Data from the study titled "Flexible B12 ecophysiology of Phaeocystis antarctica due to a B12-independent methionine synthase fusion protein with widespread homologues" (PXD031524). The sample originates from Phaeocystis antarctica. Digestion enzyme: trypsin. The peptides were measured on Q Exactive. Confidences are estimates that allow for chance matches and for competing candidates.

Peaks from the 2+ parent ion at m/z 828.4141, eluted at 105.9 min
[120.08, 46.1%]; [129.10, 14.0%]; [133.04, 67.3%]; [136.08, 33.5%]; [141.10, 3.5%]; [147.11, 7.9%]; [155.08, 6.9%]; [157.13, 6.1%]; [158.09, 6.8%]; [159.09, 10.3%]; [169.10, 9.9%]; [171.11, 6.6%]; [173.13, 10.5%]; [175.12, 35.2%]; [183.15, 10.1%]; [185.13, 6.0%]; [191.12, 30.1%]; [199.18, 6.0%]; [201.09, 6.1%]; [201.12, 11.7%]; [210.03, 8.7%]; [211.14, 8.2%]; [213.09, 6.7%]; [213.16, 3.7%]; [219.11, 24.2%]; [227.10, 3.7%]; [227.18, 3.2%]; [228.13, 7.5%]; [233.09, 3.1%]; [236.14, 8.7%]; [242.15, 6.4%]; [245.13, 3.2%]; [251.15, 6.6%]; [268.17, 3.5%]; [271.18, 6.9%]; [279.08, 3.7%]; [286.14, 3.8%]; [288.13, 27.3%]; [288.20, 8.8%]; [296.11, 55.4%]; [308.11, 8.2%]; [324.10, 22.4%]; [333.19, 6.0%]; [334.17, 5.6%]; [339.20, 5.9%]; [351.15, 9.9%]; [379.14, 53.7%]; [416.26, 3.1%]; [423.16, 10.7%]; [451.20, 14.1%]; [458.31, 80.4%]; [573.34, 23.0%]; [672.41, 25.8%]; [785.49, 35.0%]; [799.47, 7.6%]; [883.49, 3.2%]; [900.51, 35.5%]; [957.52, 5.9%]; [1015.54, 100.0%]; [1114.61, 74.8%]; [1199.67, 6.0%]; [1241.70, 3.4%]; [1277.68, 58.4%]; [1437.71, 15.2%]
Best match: AFC(+57.02)YVDDLVDGLIR (0.99)
PTMs: carbamidomethylation on C3 | Precursor mass error: +6.7 ppm | Bond coverage: 11 of 13 | Measured neutral mass: 1654.814 Da
Ion assignments:
mz,ion
120.08,imm(F)
133.04,imm(C(cam))
136.08,imm(Y)
158.09,y1-NH3
171.11,internal GL
175.12,y1
191.12,a2
199.18,internal LI-CO
213.16,internal LV
219.11,b2
227.18,internal LI
271.18,y2-NH3
286.14,internal DGL
288.20,y2
296.11,internal C(+57.02)Y-CO
308.11,internal FC(+57.02)
324.10,internal C(+57.02)Y
351.15,a3
379.14,b3
458.31,y4
573.34,y5
672.41,y6
785.49,y7
883.49,y8-NH3
900.51,y8
1015.54,y9
1114.61,y10
1277.68,y11
1437.71,y12